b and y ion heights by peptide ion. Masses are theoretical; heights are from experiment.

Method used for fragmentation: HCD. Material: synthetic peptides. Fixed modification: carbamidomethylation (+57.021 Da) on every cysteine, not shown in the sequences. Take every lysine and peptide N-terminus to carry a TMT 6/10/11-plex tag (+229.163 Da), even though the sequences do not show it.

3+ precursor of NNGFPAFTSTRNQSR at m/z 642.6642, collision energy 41
175.119[52] = y1+; 262.151[9] = y2+
330.680[2] = y5++; 344.213[36] = b1+
381.204[5] = y6++; 390.210[7] = y3+
424.720[4] = y7++; 458.256[23] = b2+
475.244[3] = y8++; 504.252[19] = y4+
515.278[100] = b3+; 548.778[4] = y9++
584.297[2] = y10++; 632.823[21] = y11++
660.354[1] = y5+; 662.346[85] = b4+
706.357[3] = y12++; 711.870[2] = b11++
734.868[6] = y13++; 759.399[3] = b5+
761.401[2] = y6+; 791.890[6] = y14++
830.436[20] = b6+; 848.433[2] = y7+
876.437[7] = b14++; 977.504[2] = b7+
1078.552[1] = b8+; 1264.639[2] = y11+

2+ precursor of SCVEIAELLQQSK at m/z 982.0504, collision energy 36
317.202[21] = b1+; 376.276[36] = y1+
463.308[48] = y2+; 477.233[36] = b2+
573.340[3] = y8++; 576.301[30] = b3+
591.366[41] = y3+; 705.344[100] = b4+
719.425[47] = y4+; 818.428[55] = b5+
832.509[35] = y5+; 889.465[41] = b6+
945.593[30] = y6+; 1018.508[74] = b7+
1074.636[23] = y7+; 1131.592[51] = b8+
1145.673[42] = y8+; 1244.676[30] = b9+
1258.757[19] = y9+; 1372.734[16] = b10+
1387.799[17] = y10+; 1486.868[6] = y11+
1500.793[8] = b11+; 1587.825[4] = b12+
1646.898[5] = y12+

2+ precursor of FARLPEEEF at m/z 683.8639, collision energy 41
166.086[100] = y1+; 377.239[68] = b1+
448.276[59] = b2+; 472.282[50] = b6++
536.803[64] = b7++; 601.324[36] = b8++
604.377[36] = b3+; 650.267[68] = y5+
763.351[14] = y6+; 943.556[32] = b6+
990.489[64] = y8+; 1072.599[23] = b7+

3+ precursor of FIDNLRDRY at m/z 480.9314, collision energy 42
182.081[8] = y1+; 338.182[39] = y2+
361.701[2] = y5++; 377.239[92] = b1+
418.722[28] = y6++; 453.209[27] = y3+
490.323[44] = b2+; 532.778[4] = y8++
552.306[20] = b7++; 605.350[100] = b3+
630.357[2] = b8++; 719.393[27] = b4+
832.477[6] = b5+

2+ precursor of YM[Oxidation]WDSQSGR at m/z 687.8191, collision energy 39
175.119[25] = y1+; 232.140[9] = y2+
319.172[5] = y3+; 393.234[36] = b1+
447.231[8] = y4+; 534.263[100] = y5+
540.269[8] = b2+; 649.290[10] = y6+
835.369[10] = y7+; 841.375[6] = b4+

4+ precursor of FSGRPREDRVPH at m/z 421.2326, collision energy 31
156.077[53] = y1+; 253.130[28] = y2+
254.653[15] = y4++; 310.854[14] = b6+++
312.167[61] = y5++; 339.200[31] = b4++
352.198[10] = y3+; 353.868[8] = b7+++
377.239[7] = b1+; 387.727[48] = b5++
392.210[100] = b8+++; 444.244[35] = b9+++
465.777[15] = b6++; 477.267[20] = b10+++
503.265[30] = y8++; 508.299[32] = y4+
509.618[51] = b11+++; 521.292[8] = b3+
530.298[15] = b7++; 587.812[8] = b8++

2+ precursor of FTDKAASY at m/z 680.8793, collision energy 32
182.081[3] = y1+; 269.113[4] = y2+
377.239[32] = b1+; 475.789[31] = b4++
478.286[11] = b2+; 511.308[57] = b5++
546.826[100] = b6++; 590.342[71] = b7++
593.313[94] = b3+; 768.445[59] = y5+
883.472[10] = y6+; 984.520[25] = y7+
1092.645[1] = b6+

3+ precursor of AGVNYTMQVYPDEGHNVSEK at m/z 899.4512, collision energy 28
376.276[21] = y1+; 457.297[11] = b3+
471.764[16] = y6++; 500.275[16] = y7++
505.318[5] = y2+; 564.796[26] = y8++
571.340[16] = b4+; 592.350[47] = y3+
670.836[100] = y10++; 691.419[32] = y4+
734.403[16] = b5+; 752.367[37] = y11++
805.462[42] = y5+; 835.451[42] = b6+
942.521[11] = y6+; 946.446[16] = b15++
966.492[26] = b7+; 999.542[21] = y7+
1003.467[16] = b16++; 1053.002[5] = b17++
1094.550[42] = b8+; 1193.619[42] = b9+
1340.664[68] = y10+; 1356.682[32] = b10+
1503.728[11] = y11+

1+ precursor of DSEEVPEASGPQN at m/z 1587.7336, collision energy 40
261.119[1] = y2+; 345.197[17] = b1+
358.172[9] = y3+; 415.194[4] = y4+
432.229[9] = b2+; 502.226[1] = y5+
561.272[37] = b3+; 690.314[100] = b4+
789.383[27] = b5+; 799.358[2] = y8+
886.436[4] = b6+; 1015.478[7] = b7+
1086.515[2] = b8+

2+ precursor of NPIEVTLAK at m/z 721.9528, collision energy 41
344.213[100] = b1+; 376.276[37] = y1+
441.266[19] = b2+; 447.313[38] = y2+
554.350[17] = b3+; 560.397[21] = y3+
661.445[50] = y4+; 683.393[50] = b4+
760.513[22] = y5+; 782.461[21] = b5+
883.509[20] = b6+; 889.556[24] = y6+
1099.692[39] = y8+

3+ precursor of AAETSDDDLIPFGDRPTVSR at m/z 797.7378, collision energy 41
175.119[25] = y1+; 262.151[3] = y2+
301.207[22] = b1+; 358.214[31] = y6++
372.244[17] = b2+; 501.287[23] = b3+
559.320[31] = y5+; 566.299[32] = y10++
602.335[17] = b4+; 622.841[5] = y11++
679.383[34] = y12++; 689.367[4] = b5+
715.421[4] = y6+; 736.896[14] = y13++
794.410[6] = y14++; 804.394[16] = b6+
919.421[14] = b7+; 1034.448[100] = b8+
1131.591[12] = y10+; 1147.532[17] = b9+
1260.616[5] = b10+